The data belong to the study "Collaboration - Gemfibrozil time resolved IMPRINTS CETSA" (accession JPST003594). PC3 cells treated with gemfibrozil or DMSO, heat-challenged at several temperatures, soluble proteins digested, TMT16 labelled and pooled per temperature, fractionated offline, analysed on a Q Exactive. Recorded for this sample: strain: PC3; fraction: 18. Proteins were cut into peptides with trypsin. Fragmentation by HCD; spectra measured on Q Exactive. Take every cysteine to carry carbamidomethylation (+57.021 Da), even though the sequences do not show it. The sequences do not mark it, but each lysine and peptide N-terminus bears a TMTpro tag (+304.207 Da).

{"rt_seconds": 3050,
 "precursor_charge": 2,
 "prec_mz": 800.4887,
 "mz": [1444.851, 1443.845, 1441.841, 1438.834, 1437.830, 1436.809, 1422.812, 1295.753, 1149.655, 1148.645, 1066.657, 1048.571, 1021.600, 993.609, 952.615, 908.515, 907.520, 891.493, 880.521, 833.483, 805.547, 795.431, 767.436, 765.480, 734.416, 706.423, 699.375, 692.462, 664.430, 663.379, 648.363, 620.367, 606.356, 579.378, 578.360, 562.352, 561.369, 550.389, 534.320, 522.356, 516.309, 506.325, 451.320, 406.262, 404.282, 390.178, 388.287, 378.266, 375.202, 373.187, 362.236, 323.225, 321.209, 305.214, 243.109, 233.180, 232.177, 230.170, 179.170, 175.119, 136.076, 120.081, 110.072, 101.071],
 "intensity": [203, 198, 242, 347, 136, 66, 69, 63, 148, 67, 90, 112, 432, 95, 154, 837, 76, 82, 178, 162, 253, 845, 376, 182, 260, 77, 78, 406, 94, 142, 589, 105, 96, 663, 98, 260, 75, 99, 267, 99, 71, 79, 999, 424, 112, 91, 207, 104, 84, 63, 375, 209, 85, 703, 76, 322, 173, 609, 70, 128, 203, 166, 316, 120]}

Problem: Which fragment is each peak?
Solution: [(451.320, "y1"), (579.378, "y2"), (692.462, "y3"), (805.547, "y4"), (952.615, "y5"), (1066.657, "y6"), (406.262, "b1"), (534.320, "b2"), (648.363, "b3"), (795.431, "b4"), (908.515, "b5"), (1021.600, "b6"), (1149.655, "b7"), (561.369, "y2-H2O"), (562.352, "y2-NH3"), (516.309, "b2-H2O"), (891.493, "b5-NH3"), (378.266, "a1"), (506.325, "a2"), (620.367, "a3"), (767.436, "a4"), (880.521, "a5"), (993.609, "a6"), (243.109, "QN internal"), (375.202, "NFL internal"), (390.178, "QNF internal"), (101.071, "imm Q"), (120.081, "imm F"), (305.214, "tag ion")]

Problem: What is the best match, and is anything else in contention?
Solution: TQNFLIQK (confidence 0.99)